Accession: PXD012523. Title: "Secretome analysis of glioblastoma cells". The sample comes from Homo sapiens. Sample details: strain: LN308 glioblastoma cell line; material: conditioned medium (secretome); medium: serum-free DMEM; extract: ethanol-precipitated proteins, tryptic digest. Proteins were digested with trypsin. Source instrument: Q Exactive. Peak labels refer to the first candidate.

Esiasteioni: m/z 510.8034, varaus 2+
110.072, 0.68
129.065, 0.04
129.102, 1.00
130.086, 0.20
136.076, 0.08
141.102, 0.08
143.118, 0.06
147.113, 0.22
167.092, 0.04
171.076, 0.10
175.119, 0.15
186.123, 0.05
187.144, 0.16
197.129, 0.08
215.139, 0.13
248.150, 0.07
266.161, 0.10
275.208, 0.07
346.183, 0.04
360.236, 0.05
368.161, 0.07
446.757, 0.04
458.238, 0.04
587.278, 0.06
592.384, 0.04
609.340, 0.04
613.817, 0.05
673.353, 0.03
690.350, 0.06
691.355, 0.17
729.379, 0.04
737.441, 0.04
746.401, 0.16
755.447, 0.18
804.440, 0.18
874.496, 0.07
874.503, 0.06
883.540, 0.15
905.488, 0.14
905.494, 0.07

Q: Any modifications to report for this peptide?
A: Modifications to report: none.

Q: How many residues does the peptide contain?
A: Residue count: 8.

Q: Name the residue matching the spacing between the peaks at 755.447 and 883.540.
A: The step is 128.093; lysine (K) has residue mass 128.095 and matches it.

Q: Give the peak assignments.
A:
- 147.113: y1
- 275.208: y2
- 592.384: y5
- 755.447: y6
- 883.540: y7
- 266.161: b2
- 746.401: b6
- 874.496: b7
- 129.102: y1-H2O
- 130.086: y1-NH3
- 248.150: b2-H2O
- 729.379: b6-NH3
- 368.161: int. YFG
- 110.072: immonium H
- 136.076: immonium Y

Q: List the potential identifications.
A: HKYFGLKK (99%)

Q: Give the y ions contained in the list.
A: y1, y2, y5, y6 and y7.

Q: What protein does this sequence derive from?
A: UDP-N-acetylhexosamine pyrophosphorylase (UAP1, Q16222), residues 181 to 188.